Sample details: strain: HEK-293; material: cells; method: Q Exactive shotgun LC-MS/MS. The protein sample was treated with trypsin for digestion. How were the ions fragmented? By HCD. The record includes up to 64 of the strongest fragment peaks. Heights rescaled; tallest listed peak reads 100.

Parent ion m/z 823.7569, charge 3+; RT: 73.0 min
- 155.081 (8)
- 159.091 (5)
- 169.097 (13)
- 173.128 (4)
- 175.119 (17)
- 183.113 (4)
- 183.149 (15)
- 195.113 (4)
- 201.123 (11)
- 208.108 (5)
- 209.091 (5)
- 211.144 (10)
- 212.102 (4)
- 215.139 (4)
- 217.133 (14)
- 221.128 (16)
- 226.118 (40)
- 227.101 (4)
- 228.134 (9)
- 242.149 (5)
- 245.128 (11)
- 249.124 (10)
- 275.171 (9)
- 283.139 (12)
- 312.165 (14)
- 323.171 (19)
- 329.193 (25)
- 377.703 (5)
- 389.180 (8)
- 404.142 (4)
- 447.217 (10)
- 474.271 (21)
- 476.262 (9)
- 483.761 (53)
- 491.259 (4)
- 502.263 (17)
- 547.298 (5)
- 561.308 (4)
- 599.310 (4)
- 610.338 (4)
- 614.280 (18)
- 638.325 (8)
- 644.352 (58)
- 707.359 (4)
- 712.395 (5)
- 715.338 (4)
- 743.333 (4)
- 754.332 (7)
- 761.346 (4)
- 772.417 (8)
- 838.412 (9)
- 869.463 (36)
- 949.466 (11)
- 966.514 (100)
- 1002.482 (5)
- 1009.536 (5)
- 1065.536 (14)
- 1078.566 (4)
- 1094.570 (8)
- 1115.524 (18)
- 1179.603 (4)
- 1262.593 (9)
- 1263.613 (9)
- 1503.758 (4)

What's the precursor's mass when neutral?
2468.249 Da, which is the difference m/z − 1.00728 multiplied by 3.

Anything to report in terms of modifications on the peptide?
No modifications to list.

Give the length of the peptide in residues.
24 residues.

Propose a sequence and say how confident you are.
PFSGLPLSGGSDFLQPPQPAFPGR, confident, 99%

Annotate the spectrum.
966.514: y9
644.352: y6
483.761: y9++
226.118: int QP
869.463: y8
329.193: y3
474.271: a5
323.171: int QPP
1115.524: b12
175.119: y1
502.263: b5
183.149: int LP-CO
312.165: y3-NH3
217.133: a2
169.097: int PA
201.123: int LS
245.128: b2
211.144: int LP
476.262: y4
1262.593: b13
155.081: int PG
772.417: y7
1094.570: y10
638.325: int PPQPAF
389.180: b4
242.149: int LQ
547.298: y5
712.395: b7
195.113: int PP
599.310: b6
491.259: int PPQPA
1503.758: b15
183.113: int LS-H2O
173.128: int LS-CO

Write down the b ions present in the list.
b2, b4, b5, b6, b7, b12, b13 and b15.

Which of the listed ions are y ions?
y1, y3, y4, y5, y6, y7, y8, y9 and y10.

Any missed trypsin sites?
Zero missed sites.